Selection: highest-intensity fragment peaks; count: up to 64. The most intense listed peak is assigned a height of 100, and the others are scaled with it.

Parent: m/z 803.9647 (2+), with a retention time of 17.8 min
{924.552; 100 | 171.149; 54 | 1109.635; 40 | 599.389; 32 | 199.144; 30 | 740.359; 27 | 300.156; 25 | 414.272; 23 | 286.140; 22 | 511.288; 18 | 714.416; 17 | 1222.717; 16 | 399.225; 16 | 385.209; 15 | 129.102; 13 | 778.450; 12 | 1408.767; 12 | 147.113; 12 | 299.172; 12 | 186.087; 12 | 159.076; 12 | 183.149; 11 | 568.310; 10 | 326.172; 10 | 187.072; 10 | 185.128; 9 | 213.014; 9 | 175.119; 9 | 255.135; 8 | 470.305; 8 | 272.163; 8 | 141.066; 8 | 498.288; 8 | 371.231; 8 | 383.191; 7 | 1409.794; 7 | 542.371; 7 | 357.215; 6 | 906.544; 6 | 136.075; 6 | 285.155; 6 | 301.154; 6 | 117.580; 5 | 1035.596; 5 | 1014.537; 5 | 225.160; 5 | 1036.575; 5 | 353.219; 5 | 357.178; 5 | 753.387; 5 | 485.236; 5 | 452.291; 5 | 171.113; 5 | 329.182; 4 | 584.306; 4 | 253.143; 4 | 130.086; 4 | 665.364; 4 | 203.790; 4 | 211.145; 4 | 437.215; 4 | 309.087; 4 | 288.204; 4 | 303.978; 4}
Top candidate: VVN[Deamidated]AIGQPIDGKGPIK 0.98
Molecular formula: C72H123N19O22
Mass error: +3.6 ppm
Explained intensity: 74%
Backbone bonds with an ion: 9 of 15
Protein match: ATP synthase subunit alpha (atpA, A0A0K2G725)
Position in protein: 107-122
Taxon: Nitrospira moscoviensis
Order not shown by the fragments: N3-A4, G6-Q7, P8-I9, G13-I15
Fragment ions: y1-18 (129.102), y1-17 (130.086), y1 (147.113), int N[Deamidated]A-28 (159.076), int IG (171.113), a2 (171.149), int PI-28 (183.149), int AI (185.128), int GQ (186.087), int N[Deamidated]A (187.072), b2 (199.144), int PI (211.145), int VN[Deamidated]A (286.140), int IGQ (299.172), int N[Deamidated]AI (300.156), int DGK (301.154), int PID (326.172), int N[Deamidated]AIG (357.178), a4 (357.215), int PIDG (383.191), b4 (385.209), int VN[Deamidated]AI (399.225), y4 (414.272), b5 (498.288), int PIDGK (511.288), y5 (542.371), int PIDGKG (568.310), y6 (599.389), b7-18 (665.364), y7 (714.416), y9-18 (906.544), y9 (924.552), y11 (1109.635), y12 (1222.717)

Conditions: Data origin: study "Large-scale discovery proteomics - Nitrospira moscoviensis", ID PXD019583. Sample: Nitrospira moscoviensis. Sample conditions: strain: M-1; genome: NZ_CP011801.1; material: cells; medium: NOB mineral salts medium with nitrite; setting: membrane bioreactor, steady state; extract: membrane protein fraction (DDM solubilised). Digestion of the proteins employed trypsin. Acquisition instrument: Q Exactive.